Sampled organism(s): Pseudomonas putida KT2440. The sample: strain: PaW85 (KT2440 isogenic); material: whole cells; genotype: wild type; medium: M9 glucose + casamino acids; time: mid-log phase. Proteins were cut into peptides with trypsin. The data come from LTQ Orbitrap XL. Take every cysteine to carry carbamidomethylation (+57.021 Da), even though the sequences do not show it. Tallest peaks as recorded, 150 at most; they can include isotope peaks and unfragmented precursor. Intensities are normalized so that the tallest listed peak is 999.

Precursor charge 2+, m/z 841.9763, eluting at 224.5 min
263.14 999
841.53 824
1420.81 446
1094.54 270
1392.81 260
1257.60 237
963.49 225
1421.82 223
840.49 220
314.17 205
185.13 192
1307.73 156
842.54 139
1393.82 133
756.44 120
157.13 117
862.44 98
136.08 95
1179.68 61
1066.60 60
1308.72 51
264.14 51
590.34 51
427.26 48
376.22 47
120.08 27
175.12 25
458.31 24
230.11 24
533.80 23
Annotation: 263.14 is y2 +PF | 376.22 is y3 +L | 230.11 is b2 +TQ | 1066.60 is b9 | 533.80 is b9²⁺ | 1179.68 is b10 +L | 590.34 is b10²⁺ | 1307.73 is b11 +Q | 1420.81 is b12 +L | 1392.81 is a12 | 120.08 is F immonium | 264.14 is y2 isotope | 1393.82 is a12 isotope | 1421.82 is b12 isotope
Putative IDs:
1. TQLLRVEPELQLPF 0.90
Theoretical neutral mass: 1681.9403 Da | Intensity explained: 47% | Order not fixed by the main ion series: T1-Q2, L3-E9, P13-F14